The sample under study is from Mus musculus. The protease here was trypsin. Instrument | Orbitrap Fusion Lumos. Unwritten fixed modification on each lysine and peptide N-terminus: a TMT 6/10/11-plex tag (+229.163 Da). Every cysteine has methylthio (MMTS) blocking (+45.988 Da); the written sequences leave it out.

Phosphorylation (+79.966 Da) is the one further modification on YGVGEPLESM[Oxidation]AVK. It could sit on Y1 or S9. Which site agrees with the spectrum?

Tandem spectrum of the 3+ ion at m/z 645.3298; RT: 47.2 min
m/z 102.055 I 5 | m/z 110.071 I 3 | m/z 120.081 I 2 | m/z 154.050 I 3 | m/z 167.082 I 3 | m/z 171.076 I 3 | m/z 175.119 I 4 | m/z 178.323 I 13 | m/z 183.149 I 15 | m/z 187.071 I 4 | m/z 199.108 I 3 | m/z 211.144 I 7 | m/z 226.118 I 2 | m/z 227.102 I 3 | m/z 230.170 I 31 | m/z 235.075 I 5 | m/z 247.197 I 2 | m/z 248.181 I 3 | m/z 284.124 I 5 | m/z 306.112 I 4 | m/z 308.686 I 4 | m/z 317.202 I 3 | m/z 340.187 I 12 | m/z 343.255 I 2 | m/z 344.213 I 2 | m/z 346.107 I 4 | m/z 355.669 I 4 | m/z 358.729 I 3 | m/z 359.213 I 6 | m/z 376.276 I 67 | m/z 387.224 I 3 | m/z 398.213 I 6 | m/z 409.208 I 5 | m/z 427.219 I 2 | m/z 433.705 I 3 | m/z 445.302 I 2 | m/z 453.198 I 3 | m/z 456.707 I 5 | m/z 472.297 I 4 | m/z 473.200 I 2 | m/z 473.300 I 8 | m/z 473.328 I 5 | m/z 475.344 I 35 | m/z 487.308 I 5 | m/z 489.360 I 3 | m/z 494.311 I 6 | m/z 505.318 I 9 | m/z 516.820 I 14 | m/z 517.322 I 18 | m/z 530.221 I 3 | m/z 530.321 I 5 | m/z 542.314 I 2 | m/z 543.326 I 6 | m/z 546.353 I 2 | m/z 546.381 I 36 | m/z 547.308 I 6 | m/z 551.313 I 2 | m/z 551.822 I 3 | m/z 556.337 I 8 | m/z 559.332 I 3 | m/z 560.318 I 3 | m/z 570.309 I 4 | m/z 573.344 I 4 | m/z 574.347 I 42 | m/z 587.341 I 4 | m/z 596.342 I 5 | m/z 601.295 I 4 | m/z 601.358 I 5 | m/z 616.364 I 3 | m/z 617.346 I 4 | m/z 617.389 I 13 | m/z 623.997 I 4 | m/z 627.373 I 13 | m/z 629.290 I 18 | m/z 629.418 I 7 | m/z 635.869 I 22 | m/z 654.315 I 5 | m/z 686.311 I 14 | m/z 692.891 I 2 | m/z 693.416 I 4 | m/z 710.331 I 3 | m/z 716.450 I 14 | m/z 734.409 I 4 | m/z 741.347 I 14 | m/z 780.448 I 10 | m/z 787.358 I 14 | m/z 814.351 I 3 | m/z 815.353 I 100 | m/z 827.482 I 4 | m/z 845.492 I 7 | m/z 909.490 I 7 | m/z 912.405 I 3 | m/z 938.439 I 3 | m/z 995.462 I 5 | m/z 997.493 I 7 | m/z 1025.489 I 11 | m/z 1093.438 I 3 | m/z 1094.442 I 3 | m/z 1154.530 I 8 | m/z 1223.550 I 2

The modification sits at Y1, so the peptide is Y[Phospho]GVGEPLESM[Oxidation]AVK. Modification at Y1 explains b3 at 629.290, b4 at 686.311 and b5 at 815.353; modification at S9 does not.

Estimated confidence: 99%
Ions assigned: 102.055 imm E; 230.170 intact tag; 284.124 int(GEP); 306.112 int(SM[Oxidation]A); 340.187 int(EPL); 376.276 y1; 427.219 int(PLES); 473.200 b1; 475.344 y2; 530.221 b2; 546.381 y3; 551.313 y8-H2O++; 560.318 y8++; 601.295 a3; 623.997 p-CH4SO+++; 629.290 b3; 629.418 y4-CH4SO; 686.311 b4; 693.416 y4; 716.450 y5-CH4SO; 780.448 y5; 787.358 a5; 815.353 b5; 845.492 y6-CH4SO; 909.490 y6; 912.405 b6; 997.493 a7; 1025.489 b7; 1154.530 b8; 1223.550 b9-H2O